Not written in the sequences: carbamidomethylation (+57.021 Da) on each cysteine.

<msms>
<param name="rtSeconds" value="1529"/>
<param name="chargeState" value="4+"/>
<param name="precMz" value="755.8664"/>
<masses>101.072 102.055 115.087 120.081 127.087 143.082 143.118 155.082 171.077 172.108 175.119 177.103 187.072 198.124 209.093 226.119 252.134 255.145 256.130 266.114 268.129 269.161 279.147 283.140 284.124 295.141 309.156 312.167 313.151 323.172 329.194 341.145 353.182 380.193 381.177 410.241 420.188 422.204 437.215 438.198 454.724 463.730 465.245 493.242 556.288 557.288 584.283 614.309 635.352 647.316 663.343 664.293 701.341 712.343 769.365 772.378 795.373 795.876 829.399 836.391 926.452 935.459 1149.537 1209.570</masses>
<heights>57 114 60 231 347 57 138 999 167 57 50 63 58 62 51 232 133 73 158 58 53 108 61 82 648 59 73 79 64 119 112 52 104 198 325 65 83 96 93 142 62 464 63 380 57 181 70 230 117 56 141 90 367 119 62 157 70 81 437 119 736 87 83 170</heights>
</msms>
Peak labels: 175.119: y(1) +R, 329.194: y(3) +GP, 557.288: y(5) +PM, 279.147: y(5) 2+, 614.309: y(6) +G, 701.341: y(7) +S, 772.378: y(8) +A, 829.399: y(9) +G, 926.452: y(10) +P, 463.730: y(10) 2+, 1209.570: y(13) +PGE, 795.373: y(17) 2+, 663.343: b(8), 255.145: y(2)-NH3, 312.167: y(3)-NH3, 454.724: y(10)-H2O 2+, 323.172: b(4)-H2O, 143.118: a(2), 635.352: a(8), 226.119: PGA internal, 252.134: GPP internal, 266.114: PGE-H2O internal, 268.129: P[+15.9949]GP internal, 283.140: GPQ internal, 284.124: PGE internal, 309.156: GPPG internal, 313.151: PGAS internal, 341.145: GEPG internal, 380.193: PGPQ internal, 381.177: PPGE internal, 422.204: P[+15.9949]GPPG internal, 437.215: PGPQG internal, 438.198: PGEPG internal, 493.242: P[+15.9949]GPPGA internal, 584.283: PGPQGF internal, 101.072: Q immonium, 102.055: E immonium, 120.081: F immonium, 795.876: y(17) 2+ M+1
Candidate: GLP[+15.9949]GPPGAPGPQGFQGPPGEPGEPGASGPMGPR
Confidence: 30%
Could also be: GLPGPP[+15.9949]GAPGPQGFQGPPGEPGEPGASGPMGPR, 5%; other, 65%
Precursor neutral mass: 3019.436 Da

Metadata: The biological material was derived from Homo sapiens. Recorded for this sample: material: Achilles tendon; extract: fascicle (laser capture). Protease used: trypsin. MS/MS acquired on Q Exactive.